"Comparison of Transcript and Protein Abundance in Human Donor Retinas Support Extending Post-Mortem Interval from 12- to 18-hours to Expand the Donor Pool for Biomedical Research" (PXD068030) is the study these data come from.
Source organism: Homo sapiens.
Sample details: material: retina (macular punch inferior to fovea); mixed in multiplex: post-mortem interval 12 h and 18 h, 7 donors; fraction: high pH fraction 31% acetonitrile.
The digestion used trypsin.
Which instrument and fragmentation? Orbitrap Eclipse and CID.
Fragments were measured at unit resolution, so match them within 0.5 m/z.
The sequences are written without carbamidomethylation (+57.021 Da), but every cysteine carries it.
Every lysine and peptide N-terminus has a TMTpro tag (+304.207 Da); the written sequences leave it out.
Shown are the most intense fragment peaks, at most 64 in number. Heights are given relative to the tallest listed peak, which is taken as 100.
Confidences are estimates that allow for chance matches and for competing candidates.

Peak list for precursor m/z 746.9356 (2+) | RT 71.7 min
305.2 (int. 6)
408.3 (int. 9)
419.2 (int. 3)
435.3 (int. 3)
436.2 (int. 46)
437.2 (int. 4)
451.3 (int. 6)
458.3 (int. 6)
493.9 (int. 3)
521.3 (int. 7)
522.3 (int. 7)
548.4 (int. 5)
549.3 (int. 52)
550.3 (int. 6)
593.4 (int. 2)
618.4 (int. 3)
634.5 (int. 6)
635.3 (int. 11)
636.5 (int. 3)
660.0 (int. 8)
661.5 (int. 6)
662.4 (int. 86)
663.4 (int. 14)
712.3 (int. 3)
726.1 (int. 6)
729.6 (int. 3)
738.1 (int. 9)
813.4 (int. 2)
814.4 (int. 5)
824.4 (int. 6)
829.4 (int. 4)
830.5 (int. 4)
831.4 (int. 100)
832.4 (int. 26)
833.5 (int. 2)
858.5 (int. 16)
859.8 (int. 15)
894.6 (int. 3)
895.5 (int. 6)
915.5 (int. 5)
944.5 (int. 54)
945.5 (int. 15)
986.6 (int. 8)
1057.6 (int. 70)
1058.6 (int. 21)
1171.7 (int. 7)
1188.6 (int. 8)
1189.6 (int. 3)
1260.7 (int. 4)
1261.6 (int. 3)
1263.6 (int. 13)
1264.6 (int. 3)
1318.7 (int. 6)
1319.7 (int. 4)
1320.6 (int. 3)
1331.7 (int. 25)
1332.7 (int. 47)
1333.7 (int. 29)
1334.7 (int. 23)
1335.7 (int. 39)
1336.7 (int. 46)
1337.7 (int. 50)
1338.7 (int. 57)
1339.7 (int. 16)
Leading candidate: MILPVGAANFR (0.99)
PTMs: only the fixed ones
Elemental formula: C62[13C]7H114N16[15N]2O16S
Calculated mass: 1491.8556 Da
Precursor mass error: +0.7 ppm
Explained intensity: 56%
Cleavages seen: 8 of 10
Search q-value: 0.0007
Protein match: Alpha-enolase (ENO1, P06733)
Position in protein: 169-179
Specificity: one end was not made by the enzyme
Annotation: 305.2 (y2-NH3); 408.3 (a1); 419.2 (y3-NH3); 436.2 (y3 or b1); 521.3 (a2); 549.3 (b2); 550.3 (b2+i); 618.4 (y6-NH3); 634.5 (a3); 635.3 (y6); 636.5 (y6+i); 662.4 (b3); 663.4 (b3+i); 738.1 (prec-H2O²⁺); 814.4 (y8-NH3); 831.4 (y8); 832.4 (y8+i); 858.5 (b5); 915.5 (b6); 944.5 (y9); 945.5 (y9+i); 986.6 (b7); 1057.6 (y10); 1058.6 (y10+i); 1171.7 (b9); 1318.7 (b10); 1319.7 (b10+i)